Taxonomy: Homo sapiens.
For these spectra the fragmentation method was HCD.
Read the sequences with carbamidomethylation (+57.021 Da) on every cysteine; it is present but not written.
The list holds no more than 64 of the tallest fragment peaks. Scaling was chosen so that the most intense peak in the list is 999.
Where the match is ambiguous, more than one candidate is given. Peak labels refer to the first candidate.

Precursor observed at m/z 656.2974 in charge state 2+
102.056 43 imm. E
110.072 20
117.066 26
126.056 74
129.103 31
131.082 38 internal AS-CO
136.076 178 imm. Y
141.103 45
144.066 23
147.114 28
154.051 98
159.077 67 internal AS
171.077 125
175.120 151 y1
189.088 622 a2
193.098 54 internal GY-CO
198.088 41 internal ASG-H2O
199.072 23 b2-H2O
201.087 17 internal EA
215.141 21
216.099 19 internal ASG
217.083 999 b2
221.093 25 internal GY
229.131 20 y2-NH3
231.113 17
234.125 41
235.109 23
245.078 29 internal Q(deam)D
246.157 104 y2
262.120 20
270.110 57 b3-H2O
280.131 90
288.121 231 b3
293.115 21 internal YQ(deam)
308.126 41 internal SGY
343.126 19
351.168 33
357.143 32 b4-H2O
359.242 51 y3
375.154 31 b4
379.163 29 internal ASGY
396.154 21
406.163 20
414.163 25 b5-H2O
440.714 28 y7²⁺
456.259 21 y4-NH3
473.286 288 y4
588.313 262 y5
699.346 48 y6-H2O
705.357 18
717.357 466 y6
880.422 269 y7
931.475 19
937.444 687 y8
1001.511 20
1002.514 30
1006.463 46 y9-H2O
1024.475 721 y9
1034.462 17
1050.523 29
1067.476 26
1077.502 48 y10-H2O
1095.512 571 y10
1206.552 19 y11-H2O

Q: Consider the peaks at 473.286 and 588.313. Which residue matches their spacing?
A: Taking the difference yields 115.027, in agreement with aspartate (D), residue mass 115.027.

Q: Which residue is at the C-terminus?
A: The residue is arginine (R).

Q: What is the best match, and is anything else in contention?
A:
#1 SEASGYQ(deam)DNIAR - 99%

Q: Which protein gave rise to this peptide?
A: Desmin (DES, P17661), residues 358 to 369.

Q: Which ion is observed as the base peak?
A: Identity of m/z 217.083: b2 - the first 2 residues (SE), charge 1+.